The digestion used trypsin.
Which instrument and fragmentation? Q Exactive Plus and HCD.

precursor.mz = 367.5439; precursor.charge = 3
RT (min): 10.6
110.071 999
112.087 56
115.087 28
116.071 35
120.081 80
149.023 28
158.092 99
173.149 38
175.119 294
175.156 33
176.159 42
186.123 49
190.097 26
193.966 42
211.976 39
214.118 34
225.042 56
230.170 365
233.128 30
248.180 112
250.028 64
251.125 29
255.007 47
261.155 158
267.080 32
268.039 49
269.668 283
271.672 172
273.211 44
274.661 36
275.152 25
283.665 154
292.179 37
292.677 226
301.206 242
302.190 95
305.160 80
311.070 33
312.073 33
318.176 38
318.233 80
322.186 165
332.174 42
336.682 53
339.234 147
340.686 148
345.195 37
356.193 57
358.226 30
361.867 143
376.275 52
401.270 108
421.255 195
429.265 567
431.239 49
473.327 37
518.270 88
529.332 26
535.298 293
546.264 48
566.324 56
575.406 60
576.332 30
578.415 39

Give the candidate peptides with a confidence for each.
  [+229.1629]-AQHNVFR (very strong)

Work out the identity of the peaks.
* 110.071 = imm(H)
* 112.087 = imm(R-NH3)
* 120.081 = imm(F)
* 158.092 = y1-NH3
* 175.119 = y1
* 186.123 = int(NV-CO)
* 214.118 = int(NV)
* 230.170 = cleaved tag
* 273.211 = a1
* 274.661 = b3-H2O^2
* 275.152 = b3-NH3^2
* 283.665 = b3^2
* 301.206 = b1
* 305.160 = y2-NH3
* 322.186 = y2
* 332.174 = b4-NH3^2
* 336.682 = y5^2
* 340.686 = b4^2
* 361.867 = p-NH3^3
* 401.270 = a2
* 421.255 = y3
* 429.265 = b2
* 518.270 = y4-NH3
* 535.298 = y4
* 566.324 = b3

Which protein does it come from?
protein-glutamate O-methyltransferase (DQK91_06770, A0A6P1ZLQ4), residues 436 to 442 (not unique: other genes encoding it, 1).

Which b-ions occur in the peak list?
b1, b2, b3 and b4.

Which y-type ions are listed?
y1, y2, y3, y4 and y5.

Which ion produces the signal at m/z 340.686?
m/z 340.686 is b4^2: the first 4 residues (AQHN), charge 2+.